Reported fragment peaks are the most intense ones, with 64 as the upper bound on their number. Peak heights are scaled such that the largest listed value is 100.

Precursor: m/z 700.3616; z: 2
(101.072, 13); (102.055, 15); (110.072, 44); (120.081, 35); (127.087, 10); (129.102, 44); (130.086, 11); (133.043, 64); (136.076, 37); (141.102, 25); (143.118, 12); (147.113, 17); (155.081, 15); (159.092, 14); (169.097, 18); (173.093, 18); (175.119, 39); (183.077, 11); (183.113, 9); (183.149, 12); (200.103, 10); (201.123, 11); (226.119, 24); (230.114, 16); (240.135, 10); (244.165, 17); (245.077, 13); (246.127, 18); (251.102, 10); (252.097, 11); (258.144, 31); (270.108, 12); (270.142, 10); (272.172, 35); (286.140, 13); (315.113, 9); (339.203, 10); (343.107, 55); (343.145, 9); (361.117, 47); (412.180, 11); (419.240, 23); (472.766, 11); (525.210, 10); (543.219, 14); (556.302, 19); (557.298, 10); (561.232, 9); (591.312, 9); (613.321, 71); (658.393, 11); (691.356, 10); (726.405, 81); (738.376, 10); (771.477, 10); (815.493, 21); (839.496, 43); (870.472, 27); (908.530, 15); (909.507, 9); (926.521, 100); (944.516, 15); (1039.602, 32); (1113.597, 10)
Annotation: 102.055 is a1, 110.072 is immonium H, 120.081 is immonium F, 133.043 is immonium C(cam), 173.093 is a2, 175.119 is y1, 183.077 is b2-H2O, 183.113 is int LS-H2O, 201.123 is int LS, 272.172 is y2, 343.107 is b3-H2O, 361.117 is b3, 419.240 is y3, 543.219 is b5-H2O, 556.302 is y4, 561.232 is b5, 591.312 is y10-H2O 2+, 613.321 is y5, 691.356 is prec-H2O 2+, 726.405 is y6, 839.496 is y7, 926.521 is y8, 1039.602 is y9
Peptide: EAC[Carbamidomethyl]LSILGHFPR
Conf.: secure, 99%
PTMs: carbamidomethylation on C3 | Formula: C62H98N18O17S | Monoisotopic mass: 1398.7078 Da | Precursor mass error: +0.6 ppm | Matched intensity: 56% | Cleavages seen: 9 of 11 | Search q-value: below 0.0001 | Protein: Ribonucleases P/MRP protein subunit POP1 (POP1, Q99575) | Organism: Homo sapiens | Precursor neutral mass: 1398.709 Da | Stretches of unproven order: E1-C3

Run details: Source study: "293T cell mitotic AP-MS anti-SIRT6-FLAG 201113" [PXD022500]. Taxonomy: Homo sapiens. Digestion protease: trypsin. Fragmentation: HCD; instrument: Q Exactive HF.